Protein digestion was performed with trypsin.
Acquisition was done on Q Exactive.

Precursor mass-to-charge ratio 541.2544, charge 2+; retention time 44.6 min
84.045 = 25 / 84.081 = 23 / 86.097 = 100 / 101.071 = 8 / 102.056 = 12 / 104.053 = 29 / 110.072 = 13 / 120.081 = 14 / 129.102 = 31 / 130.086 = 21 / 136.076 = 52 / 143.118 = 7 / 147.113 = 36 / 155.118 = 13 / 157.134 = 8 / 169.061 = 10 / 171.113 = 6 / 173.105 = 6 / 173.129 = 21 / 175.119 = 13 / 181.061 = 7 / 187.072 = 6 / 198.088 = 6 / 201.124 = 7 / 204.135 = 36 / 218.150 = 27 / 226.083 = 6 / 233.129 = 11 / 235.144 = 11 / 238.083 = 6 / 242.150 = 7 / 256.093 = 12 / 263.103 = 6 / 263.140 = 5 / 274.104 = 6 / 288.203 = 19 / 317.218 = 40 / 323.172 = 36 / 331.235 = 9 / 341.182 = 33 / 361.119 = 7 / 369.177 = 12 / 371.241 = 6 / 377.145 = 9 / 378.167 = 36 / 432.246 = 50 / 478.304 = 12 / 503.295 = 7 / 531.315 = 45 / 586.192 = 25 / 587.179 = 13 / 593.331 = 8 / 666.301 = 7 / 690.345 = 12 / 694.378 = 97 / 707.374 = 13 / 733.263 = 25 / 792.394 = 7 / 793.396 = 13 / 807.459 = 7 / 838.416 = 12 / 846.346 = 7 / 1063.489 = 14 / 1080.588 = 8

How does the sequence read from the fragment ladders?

Taking the precursor at m/z 541.2544 with its charge of 2+, we get a neutral mass of 1080.494 Da.

We read the y series from the C-terminus, starting from water plus a proton (19.018):
y1 147.113: +128.095 = K
y2 218.150: +71.037 = A
y3 331.235: +113.085 = L/I
y4 478.304: +147.069 = F
y5 593.331: +115.027 = D
y6 707.374: +114.043 = N
y7 838.416: +131.042 = M
How far from the last y ion to MH+? 243.09 = a gap that could be D + Q, or E + N, or G + W

Combined: <gap 243.09>MNDFLAK. These steps give only the mass of each gap. Each L may be isoleucine.

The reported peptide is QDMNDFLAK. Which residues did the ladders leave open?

243.09 Da is QD, whose residues add up to 243.086.
Its calculated mass is 1080.491 Da, and the precursor gives 1080.494.

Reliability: 0.99
Fragment assignments: imm(L/I) = 86.097, y1 = 147.113, y1-H2O = 129.102, imm(M) = 104.053, y2 = 218.150, imm(Q-NH3) = 84.045, b6-H2O = 733.263, b5-H2O = 586.192, imm(K-NH3) = 84.081, y1-NH3 = 130.086, imm(F) = 120.081, b5-NH3 = 587.179, y6 = 707.374, y6-NH3 = 690.345, y4 = 478.304, y7 = 838.416, y3 = 331.235, int. NDF = 377.145, y5 = 593.331, a1 = 101.071, b7-H2O = 846.346, y2-NH3 = 201.124, int. DMN = 361.119, b2-H2O = 226.083
Likely interfering peptide: EGSIYVDLGK/2 at m/z 540.78, with b2 = 187.072, y2 = 204.135, b3 = 274.104, y3 = 317.218, y4 = 432.246, y5 = 531.315, y6 = 694.378, y7 = 807.459